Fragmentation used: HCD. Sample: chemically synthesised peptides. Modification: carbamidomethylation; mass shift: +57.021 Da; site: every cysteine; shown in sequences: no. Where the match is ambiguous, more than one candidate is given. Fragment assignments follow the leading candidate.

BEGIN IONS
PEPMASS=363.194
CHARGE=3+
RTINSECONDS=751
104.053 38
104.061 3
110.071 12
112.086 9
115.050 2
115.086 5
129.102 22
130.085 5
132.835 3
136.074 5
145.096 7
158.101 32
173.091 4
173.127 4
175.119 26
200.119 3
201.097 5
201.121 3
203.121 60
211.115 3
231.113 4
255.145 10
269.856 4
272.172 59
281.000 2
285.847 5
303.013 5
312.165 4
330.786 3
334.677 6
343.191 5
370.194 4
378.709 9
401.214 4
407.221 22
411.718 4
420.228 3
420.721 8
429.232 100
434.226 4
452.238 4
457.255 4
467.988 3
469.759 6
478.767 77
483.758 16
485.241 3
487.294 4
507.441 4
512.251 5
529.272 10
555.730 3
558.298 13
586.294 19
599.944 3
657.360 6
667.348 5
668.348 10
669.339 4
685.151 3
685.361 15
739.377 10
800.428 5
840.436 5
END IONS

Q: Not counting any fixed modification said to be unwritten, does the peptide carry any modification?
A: Negative.

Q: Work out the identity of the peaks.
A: 175.119 y1 +R, 272.172 y2 +P, 401.214 y3 +E, 529.272 y4 +Q, 343.191 y5 2+ +R, 378.709 y6 2+ +A, 429.232 y7 2+ +T, 478.767 y8 2+ +V, 231.113 b2 +MV, 255.145 y2-NH3, 512.251 y4-NH3, 668.348 y5-NH3, 334.677 y5-NH3 2+, 739.377 y6-NH3, 370.194 y6-NH3 2+, 840.436 y7-NH3, 420.228 y7-H2O 2+, 420.721 y7-NH3 2+, 469.759 y8-H2O 2+, 203.121 a2, 145.096 int(TA-CO), 173.091 int(TA), 457.255 int(TARQ), 104.053 M immonium, 112.086 R-NH3 immonium

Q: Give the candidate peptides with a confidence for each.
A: MVTARQEPR
How sure: 99%

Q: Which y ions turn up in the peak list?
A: y1, y2, y3, y4, y5, y6, y7 and y8.

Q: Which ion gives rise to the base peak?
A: The identity of the m/z 429.232 peak is y7 2+: the last 7 residues (TARQEPR), charge 2+.

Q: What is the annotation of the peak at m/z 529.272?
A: m/z 529.272 is due to y4, that is, the last 4 residues (QEPR), charge 1+.

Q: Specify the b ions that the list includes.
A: b2.